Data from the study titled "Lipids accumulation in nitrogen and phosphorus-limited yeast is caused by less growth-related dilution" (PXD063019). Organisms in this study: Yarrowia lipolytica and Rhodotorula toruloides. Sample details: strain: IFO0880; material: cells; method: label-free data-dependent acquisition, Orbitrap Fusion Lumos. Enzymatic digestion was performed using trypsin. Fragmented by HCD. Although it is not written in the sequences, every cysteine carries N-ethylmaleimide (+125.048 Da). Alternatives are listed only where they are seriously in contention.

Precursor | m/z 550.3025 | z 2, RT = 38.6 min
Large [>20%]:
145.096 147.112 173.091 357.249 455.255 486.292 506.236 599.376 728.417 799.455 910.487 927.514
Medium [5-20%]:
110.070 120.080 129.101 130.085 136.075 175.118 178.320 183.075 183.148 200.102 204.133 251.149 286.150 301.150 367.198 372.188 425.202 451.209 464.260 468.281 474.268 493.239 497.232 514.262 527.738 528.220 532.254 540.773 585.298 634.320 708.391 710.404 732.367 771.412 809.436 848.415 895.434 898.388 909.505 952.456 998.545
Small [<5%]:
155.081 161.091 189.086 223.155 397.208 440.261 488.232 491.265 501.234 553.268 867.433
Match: TAQAEIEPLK, firm, 99%
Elemental formula: C48H82N12O17 | Theoretical neutral mass: 1098.5921 Da | Precursor mass error: -1.5 ppm | Intensity explained: 66% | Cleavages seen: 8 of 9 | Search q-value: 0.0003 | Measured neutral mass: 1098.590 Da | Residues whose order the peaks leave open: P8-L9
Interpreted peaks:
- 129.101: y1-H2O
- 130.085: y1-NH3
- 145.096: a2
- 147.112: y1
- 155.081: b2-H2O
- 173.091: b2
- 200.102: int. AQ
- 301.150: b3
- 357.249: y3
- 372.188: b4
- 455.255: y8-H2O^2
- 464.260: y8^2
- 468.281: y4-H2O
- 486.292: y4
- 491.265: y9-NH3^2
- 501.234: b5
- 599.376: y5
- 710.404: y6-H2O
- 728.417: y6
- 799.455: y7
- 909.505: y8-H2O
- 910.487: y8-NH3
- 927.514: y8
- 998.545: y9